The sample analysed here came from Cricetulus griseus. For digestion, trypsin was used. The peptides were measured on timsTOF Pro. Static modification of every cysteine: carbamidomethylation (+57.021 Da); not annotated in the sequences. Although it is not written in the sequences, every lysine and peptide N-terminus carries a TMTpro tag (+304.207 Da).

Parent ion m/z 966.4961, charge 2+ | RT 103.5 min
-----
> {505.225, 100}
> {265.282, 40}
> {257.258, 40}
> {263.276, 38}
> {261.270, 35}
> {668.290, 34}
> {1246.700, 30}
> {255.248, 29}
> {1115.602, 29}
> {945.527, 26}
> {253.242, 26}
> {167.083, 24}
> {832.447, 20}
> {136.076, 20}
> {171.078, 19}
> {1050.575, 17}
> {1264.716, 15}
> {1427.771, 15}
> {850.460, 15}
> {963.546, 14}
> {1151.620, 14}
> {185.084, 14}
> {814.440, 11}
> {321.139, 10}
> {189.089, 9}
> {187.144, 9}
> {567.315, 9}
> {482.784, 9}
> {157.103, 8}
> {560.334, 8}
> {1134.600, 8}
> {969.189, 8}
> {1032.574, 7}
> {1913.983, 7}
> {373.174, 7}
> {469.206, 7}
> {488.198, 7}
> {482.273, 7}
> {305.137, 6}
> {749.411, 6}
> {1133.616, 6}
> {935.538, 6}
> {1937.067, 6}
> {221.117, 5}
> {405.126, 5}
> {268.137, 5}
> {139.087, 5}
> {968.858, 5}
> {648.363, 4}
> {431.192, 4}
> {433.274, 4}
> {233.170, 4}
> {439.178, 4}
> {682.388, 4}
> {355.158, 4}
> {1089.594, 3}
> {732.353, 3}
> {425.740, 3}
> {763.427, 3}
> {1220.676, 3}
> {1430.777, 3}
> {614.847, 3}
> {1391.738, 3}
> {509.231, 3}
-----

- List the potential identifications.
  - QQSTTLSTLYPSTSN, near certain, 99%

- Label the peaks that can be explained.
  136.076 [immonium Y] | 171.078 [internal-ST-H2O] | 189.089 [internal-ST] | 321.139 [y3] | 373.174 [internal-PSTS] | 433.274 [b1] | 488.198 [y5-NH3] | 505.225 [y5] | 648.363 [b3] | 668.290 [y6] | 749.411 [b4] | 832.447 [b5-H2O] | 850.460 [b5] | 945.527 [b6-H2O] | 963.546 [b6] | 1032.574 [b7-H2O] | 1050.575 [b7] | 1133.616 [b8-H2O] | 1134.600 [b8-NH3] | 1151.620 [b8] | 1246.700 [b9-H2O] | 1264.716 [b9] | 1427.771 [b10]

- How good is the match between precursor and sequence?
  Computed m/z 966.4977, giving -1.7 ppm error.

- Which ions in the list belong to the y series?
  y3, y5 and y6.

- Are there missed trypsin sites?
  Missed cleavages: none.

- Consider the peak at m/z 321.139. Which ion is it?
  The peak at m/z 321.139 comes from y3, that is, the last 3 residues (TSN), charge 1+.